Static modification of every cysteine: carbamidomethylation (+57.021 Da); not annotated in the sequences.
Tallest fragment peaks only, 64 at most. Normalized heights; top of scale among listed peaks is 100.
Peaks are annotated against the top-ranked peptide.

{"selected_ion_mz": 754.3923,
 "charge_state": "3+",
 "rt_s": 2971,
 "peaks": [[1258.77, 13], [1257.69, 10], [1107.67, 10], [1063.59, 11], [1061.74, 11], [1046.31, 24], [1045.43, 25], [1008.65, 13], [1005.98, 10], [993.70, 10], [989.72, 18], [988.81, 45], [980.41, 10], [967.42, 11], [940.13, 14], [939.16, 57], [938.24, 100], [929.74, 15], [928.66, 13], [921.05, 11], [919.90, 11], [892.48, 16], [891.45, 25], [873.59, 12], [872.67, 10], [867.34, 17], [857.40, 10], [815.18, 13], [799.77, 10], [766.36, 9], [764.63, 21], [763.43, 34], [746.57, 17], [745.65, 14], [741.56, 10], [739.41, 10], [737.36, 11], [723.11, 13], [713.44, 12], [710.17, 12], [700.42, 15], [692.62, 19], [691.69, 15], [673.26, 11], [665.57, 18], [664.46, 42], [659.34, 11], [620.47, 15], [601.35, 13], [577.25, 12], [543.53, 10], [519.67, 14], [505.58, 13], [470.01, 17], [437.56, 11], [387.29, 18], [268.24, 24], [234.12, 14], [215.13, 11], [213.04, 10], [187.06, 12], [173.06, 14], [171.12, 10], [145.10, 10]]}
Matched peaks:
y(2) 234.12
y(5) 577.25
y(6) 664.46
y(7) 763.43
y(8) 891.45
y(10) 1061.74
y(17)++ 938.24
y(18)++ 988.81
b(2) 173.06
b(4) 387.29
b(12) 1257.69
b(15)++ 799.77
b(3)-H2O 268.24
b(12)-H2O++ 620.47
a(2) 145.10
a(7) 713.44
y(6) isotope 665.57
y(7) isotope 764.63
y(8) isotope 892.48
Suggested sequence: ATLTPTRDNETGLQVSTEISK, 99%
Chemical formula: C94H161N27O37
Calculated mass: 2260.1547 Da
Error: +0.2 ppm
Explained intensity: 42%
Backbone bonds with an ion: 10 of 20
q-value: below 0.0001
From protein: Uncharacterized protein (TGME49_202220, S8F387)
Residues: 386-406
Protein's organism: Toxoplasma gondii

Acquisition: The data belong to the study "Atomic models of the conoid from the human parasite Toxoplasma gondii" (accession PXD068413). Source species: Toxoplasma gondii. Enzyme: trypsin. The instrument used was Orbitrap Eclipse. Expect fragment mass errors of up to 0.5 m/z.